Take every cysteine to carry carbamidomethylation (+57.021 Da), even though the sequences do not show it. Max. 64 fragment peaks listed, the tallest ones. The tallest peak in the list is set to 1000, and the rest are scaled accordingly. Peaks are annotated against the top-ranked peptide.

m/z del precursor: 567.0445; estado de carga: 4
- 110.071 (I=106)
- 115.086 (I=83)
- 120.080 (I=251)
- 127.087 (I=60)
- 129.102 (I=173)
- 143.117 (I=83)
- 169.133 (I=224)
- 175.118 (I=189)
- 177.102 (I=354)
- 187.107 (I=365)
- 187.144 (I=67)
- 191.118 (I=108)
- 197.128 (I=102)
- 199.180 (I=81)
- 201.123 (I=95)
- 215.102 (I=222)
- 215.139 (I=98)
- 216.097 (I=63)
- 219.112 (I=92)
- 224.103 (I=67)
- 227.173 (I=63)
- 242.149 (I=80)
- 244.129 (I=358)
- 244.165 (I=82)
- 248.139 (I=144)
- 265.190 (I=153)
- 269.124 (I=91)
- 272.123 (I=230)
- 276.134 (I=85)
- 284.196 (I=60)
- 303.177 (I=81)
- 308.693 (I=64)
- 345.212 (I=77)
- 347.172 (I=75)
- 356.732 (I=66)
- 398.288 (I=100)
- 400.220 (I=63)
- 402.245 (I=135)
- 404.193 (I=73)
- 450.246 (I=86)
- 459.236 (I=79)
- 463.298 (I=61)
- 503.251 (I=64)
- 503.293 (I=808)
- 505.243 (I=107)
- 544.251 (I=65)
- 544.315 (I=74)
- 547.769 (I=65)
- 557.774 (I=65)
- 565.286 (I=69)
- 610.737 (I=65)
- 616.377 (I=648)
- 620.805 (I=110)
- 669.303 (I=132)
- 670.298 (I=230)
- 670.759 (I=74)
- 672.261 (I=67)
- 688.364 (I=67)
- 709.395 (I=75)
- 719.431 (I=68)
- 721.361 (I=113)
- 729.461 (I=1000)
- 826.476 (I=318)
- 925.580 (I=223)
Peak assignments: y1 (175.118), y2 (303.177), y3 (402.245), y4 (503.293), y5 (616.377), y5^2 (308.693), y6 (729.461), y8 (925.580), y8^2 (463.298), y13^2 (719.431), b2 (219.112), b3 (347.172), b5 (505.243), a2 (191.118), int(PV-CO) (169.133), int(IT-CO) (187.144), int(PV) (197.128), int(LI-CO) (199.180), int(LS) (201.123), int(IT) (215.139), int(QS) (216.097), int(LI) (227.173), immonium F (120.080)
Shortlist:
* FAQSAPGS(ph)PLSSQPVLITVQR via the M+2 peak [80%]
* FAQSAPGSPLS(ph)SQPVLITVQR via the M+2 peak [10%]
* FAQSAPGSPLSS(ph)QPVLITVQR via the M+2 peak [5%]
Same sequence; the site is what is uncertain.
From protein: Forkhead box protein K2 (FOXK2, Q01167); Residues: 421-441; Measured neutral mass: 2264.149 Da (M+2 peak)

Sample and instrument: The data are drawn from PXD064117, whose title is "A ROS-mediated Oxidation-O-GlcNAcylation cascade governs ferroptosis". Biological source: Homo sapiens. FOXK2 immunoprecipitates digested by S-Trap with trypsin/LysC; OGT gel bands in-gel trypsin digested, C8 ZipTip cleanup. nanoAcquity UPLC C18 nanoLC on Orbitrap Fusion Lumos; HCD-product-dependent EThcD for FOXK2, HCD for OGT. Recorded for this sample: material: immunoprecipitated FOXK2 protein; extract: FOXK2 immunoprecipitation, S-Trap digest. The proteins underwent trypsin digestion. These are HCD spectra acquired on Orbitrap Fusion Lumos.